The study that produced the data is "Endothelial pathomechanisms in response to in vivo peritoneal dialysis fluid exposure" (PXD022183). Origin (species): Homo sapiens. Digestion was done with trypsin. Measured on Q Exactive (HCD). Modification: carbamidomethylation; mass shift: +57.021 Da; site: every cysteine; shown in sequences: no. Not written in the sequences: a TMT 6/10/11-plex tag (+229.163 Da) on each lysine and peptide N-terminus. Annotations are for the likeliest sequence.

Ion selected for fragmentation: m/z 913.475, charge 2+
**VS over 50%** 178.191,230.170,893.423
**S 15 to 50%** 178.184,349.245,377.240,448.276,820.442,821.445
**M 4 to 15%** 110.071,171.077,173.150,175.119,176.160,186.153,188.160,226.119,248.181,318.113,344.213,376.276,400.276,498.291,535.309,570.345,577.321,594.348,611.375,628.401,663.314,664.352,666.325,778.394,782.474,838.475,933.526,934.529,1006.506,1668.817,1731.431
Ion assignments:
mz,ion
230.17,intact tag
349.25,a1+
376.28,y1+
377.24,b1+
448.28,b2+
535.31,b3+
577.32,y2-NH3+
594.35,y2+
664.35,b4+
778.39,b5+
820.44,y4+
821.45,y4+ isotope
893.42,b6+
933.53,y5+
1006.51,b7+
Potential peptides:
1) FASENDLPEW(+31.99)K (0.90)
Elemental formula: C77[13C]8H126N16[15N]2O26
Theoretical neutral mass: 1824.9300 Da
Matched intensity: 57%
Protein match: Ran-specific GTPase-activating protein (RANBP1, P43487)
Measured neutral mass: 1824.935 Da
Residues whose order the peaks leave open: P8-E9